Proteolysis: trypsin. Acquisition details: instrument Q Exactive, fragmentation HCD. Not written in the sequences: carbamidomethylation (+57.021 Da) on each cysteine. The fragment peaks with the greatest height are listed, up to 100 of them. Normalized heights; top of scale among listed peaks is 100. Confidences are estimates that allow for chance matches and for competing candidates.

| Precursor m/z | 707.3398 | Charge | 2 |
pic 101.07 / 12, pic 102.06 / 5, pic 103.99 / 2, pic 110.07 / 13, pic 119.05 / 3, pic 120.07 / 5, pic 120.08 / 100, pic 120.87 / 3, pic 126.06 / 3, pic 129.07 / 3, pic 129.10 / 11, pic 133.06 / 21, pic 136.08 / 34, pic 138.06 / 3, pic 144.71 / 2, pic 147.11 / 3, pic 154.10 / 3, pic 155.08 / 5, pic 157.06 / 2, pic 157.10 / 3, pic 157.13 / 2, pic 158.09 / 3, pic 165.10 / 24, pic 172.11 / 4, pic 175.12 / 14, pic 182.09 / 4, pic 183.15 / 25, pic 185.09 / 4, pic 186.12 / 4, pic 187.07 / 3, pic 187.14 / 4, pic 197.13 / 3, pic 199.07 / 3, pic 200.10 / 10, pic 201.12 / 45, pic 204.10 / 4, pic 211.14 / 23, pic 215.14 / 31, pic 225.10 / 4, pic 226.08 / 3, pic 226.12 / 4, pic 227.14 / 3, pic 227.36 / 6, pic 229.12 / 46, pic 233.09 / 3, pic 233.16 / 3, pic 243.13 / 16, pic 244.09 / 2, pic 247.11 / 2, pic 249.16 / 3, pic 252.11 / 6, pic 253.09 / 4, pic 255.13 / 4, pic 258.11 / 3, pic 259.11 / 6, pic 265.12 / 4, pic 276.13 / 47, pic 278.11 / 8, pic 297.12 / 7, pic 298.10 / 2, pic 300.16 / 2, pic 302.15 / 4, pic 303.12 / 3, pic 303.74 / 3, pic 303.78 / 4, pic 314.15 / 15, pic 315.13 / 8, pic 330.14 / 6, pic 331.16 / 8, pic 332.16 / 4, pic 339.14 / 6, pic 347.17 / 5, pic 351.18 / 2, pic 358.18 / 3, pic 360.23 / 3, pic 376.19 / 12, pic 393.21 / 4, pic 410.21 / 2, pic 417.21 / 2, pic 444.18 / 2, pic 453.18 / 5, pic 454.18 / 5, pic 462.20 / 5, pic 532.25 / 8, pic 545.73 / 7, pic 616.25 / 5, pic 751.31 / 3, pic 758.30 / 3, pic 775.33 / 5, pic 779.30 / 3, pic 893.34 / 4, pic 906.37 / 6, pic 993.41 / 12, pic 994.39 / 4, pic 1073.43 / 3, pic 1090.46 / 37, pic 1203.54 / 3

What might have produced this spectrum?
IPLPSMNEQNDR
Probability correct: 99%
Alternatives: none found

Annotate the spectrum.
175.12 y1, 532.25 y4, 775.33 y6, 906.37 y7, 993.41 y8, 1090.46 y9, 545.73 y9^2, 1203.54 y10, 211.14 b2, 158.09 y1-17, 1073.43 y9-17, 183.15 a2, 101.07 Q immonium, 102.06 E immonium

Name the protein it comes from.
FI16825p1 (CG18180-RA, H0RNA2), residues 143 to 154; the same sequence is also encoded elsewhere (other genes: 2).

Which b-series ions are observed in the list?
b2.